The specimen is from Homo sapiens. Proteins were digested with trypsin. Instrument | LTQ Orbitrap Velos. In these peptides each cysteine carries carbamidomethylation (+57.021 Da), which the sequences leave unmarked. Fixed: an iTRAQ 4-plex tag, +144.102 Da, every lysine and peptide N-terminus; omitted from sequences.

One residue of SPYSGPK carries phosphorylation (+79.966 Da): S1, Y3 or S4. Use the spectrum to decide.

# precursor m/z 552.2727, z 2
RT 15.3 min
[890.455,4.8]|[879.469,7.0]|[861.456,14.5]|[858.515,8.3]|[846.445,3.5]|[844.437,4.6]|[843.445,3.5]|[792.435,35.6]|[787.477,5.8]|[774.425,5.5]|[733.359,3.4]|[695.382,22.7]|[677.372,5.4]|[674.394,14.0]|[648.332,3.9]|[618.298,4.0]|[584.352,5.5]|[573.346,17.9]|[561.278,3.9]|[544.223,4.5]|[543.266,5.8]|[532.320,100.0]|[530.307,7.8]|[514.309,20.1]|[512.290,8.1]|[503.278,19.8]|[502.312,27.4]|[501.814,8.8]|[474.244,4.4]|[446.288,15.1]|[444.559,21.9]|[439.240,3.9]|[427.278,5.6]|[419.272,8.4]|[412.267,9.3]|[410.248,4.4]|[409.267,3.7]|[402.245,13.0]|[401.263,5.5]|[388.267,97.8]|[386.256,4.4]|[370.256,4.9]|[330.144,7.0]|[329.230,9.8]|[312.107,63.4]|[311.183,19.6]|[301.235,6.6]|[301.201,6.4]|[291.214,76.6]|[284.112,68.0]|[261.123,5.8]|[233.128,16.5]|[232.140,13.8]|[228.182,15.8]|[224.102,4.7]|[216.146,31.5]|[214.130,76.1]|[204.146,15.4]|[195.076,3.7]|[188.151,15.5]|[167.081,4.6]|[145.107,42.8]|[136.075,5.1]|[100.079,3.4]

S1 accounts for b1+ at 312.107, y5+ at 695.382 and y6+ at 792.435, which Y3 cannot do. A fit to b1+ at 312.107, y4+ at 532.320 and y6+ at 792.435 is obtained with S1 and not with S4. The location is S1: S[Phospho]PYSGPK.

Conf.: confident
Ion assignments: 532.320 (y4+), 388.267 (y2+), 291.214 (y1+), 284.112 (a1+), 312.107 (b1+), 145.107 (tag ion), 792.435 (y6+), 695.382 (y5+), 514.309 (y4-H2O+), 503.278 (precursor-H3PO4++), 311.183 (b2-H3PO4+), 233.128 (int. PY-CO), 261.123 (int. PY), 543.266 (precursor-H2O++), 427.278 (y3-H2O+), 774.425 (y6-H2O+), 677.372 (y5-H2O+), 136.075 (imm(Y)), 370.256 (y2-H2O+), 544.223 (a3+), 474.244 (b3-H3PO4+), 618.298 (b5-H3PO4+), 561.278 (b4-H3PO4+)